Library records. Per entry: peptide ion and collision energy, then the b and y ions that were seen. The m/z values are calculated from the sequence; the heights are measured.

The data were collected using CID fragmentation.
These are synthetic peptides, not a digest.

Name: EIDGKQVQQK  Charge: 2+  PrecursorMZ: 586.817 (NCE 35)
275.171 13 y2
358.161 1 b3
379.730 7 y6++
385.706 17 b7++
403.230 15 y3
408.240 69 y7++
415.182 3 b4
449.735 3 b8++
465.754 90 y8++
502.298 59 y4
513.764 37 b9++
522.296 100 y9++
543.277 16 b5
630.357 36 y5
671.336 6 b6
758.452 7 y6
770.404 12 b7
815.473 33 y7
898.463 16 b8
930.500 38 y8
1026.521 27 b9
1043.584 5 y9

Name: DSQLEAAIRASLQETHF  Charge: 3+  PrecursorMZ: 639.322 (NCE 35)
203.066 3 b2
303.145 5 y2
331.125 14 b3
387.693 3 y6++
404.193 9 y3
431.209 1 y7++
444.209 19 b4
492.759 27 b9++
528.278 15 b10++
533.235 12 y4
544.778 23 y9++
573.251 18 b5
601.320 28 y10++
628.336 11 b12++
644.289 11 b6
661.294 24 y5
672.357 53 y12++
692.365 11 b13++
715.326 11 b7
736.878 100 y13++
756.886 7 b14++
774.378 19 y6
793.420 81 y14++
807.410 15 b15++
828.410 9 b8
857.450 46 y15++
861.410 12 y7
875.940 31 b16++
932.447 24 y8
984.511 3 b9
1055.548 1 b10
1142.580 3 b11

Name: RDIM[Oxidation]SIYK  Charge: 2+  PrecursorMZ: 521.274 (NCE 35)
147.113 2 y1
272.135 8 b2
310.176 51 y2
385.219 3 b3
423.260 3 y3
443.223 2 y7++
448.221 2 b7++
510.292 6 y4
532.255 8 b4
619.287 18 b5
657.328 2 y5
732.371 100 b6
770.412 7 y6
885.439 3 y7
895.434 70 b7

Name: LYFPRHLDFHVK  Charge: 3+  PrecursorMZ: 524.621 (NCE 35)
277.155 11 b2
379.713 3 y6++
407.722 2 b6++
424.223 3 b3
464.264 1 b7++
530.309 5 y4
574.820 16 y9++
645.336 3 y5
648.354 100 y10++
663.841 6 b10++
713.375 7 b11++
729.886 23 y11++
814.436 1 b6

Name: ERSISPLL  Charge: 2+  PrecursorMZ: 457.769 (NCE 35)
132.102 10 y1
243.637 3 b4++
245.186 24 y2
286.151 5 b2
335.680 28 b6++
342.239 70 y3
373.183 9 b3
392.222 99 b7++
393.248 13 y7++
429.271 61 y4
486.267 14 b4
542.355 1 y5
573.299 67 b5
629.387 2 y6
670.352 12 b6
783.436 100 b7
785.488 2 y7

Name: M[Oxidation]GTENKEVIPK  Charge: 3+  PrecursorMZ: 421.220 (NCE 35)
205.064 23 b2
244.166 62 y2
357.250 46 y3
403.671 38 b7++
414.253 100 y7++
435.154 8 b4
453.205 8 b8++
456.318 38 y4
478.774 15 y8++
509.747 15 b9++
529.298 38 y9++
549.197 38 b5
558.274 100 b10++
585.361 31 y5

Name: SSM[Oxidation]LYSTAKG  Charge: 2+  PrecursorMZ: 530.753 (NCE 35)
175.071 7 b2
204.134 9 y2
275.171 9 y3
322.107 23 b3
370.203 3 y7++
376.219 20 y4
435.191 39 b4
443.721 100 y8++
463.251 74 y5
487.237 12 y9++
493.237 34 b9++
598.254 66 b5
626.314 89 y6
685.286 16 b6
739.398 66 y7
786.334 5 b7
857.371 26 b8
886.434 34 y8
973.466 1 y9

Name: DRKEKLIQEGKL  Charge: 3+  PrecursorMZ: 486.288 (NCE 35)
272.135 3 b2
317.218 12 y3
329.188 19 b5++
344.205 2 y6++
385.730 16 b6++
400.230 4 b3
442.272 28 b7++
446.261 5 y4
464.795 5 y8++
506.301 11 b8++
529.273 4 b4
570.822 39 b9++
574.320 17 y5
593.364 4 y10++
599.333 38 b10++
657.368 7 b5
663.380 100 b11++
687.404 12 y6
770.452 4 b6
800.488 6 y7
883.536 3 b7

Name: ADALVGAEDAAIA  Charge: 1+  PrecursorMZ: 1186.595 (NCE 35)
727.362 5 b8
842.389 3 b9
913.426 12 b10
984.463 51 b11
1097.547 100 b12

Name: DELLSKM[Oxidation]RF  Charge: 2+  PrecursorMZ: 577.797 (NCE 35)
166.086 3 y1
245.077 64 b2
299.163 2 y4++
322.187 15 y2
342.679 8 y5++
358.161 59 b3
399.221 19 y6++
417.207 2 b7++
455.763 100 y7++
469.223 30 y3
471.245 16 b4
495.258 52 b8++
520.284 60 y8++
558.277 10 b5
597.318 23 y4
684.350 98 y5
686.372 4 b6
797.434 42 y6
833.407 3 b7
910.518 11 y7
989.508 2 b8

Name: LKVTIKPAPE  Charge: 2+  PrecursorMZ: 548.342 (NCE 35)
242.186 32 b2
245.113 23 y2
316.150 1 y3
327.695 1 y6++
341.255 21 b3
342.244 4 b6++
378.219 4 y7++
390.771 4 b7++
413.203 10 y4
426.289 1 b8++
427.753 1 y8++
442.302 9 b4
474.816 22 b9++
491.800 24 y9++
541.298 18 y5
555.386 8 b5
654.382 13 y6
683.481 7 b6
755.430 54 y7
780.534 1 b7
851.571 22 b8
854.498 100 y8
948.624 3 b9

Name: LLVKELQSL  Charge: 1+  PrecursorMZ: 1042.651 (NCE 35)
326.244 3 b3
454.339 7 b4
583.381 29 b5
589.319 1 y5
696.465 64 b6
717.414 33 y6
816.483 24 y7
824.524 100 b7
911.556 71 b8
929.567 6 y8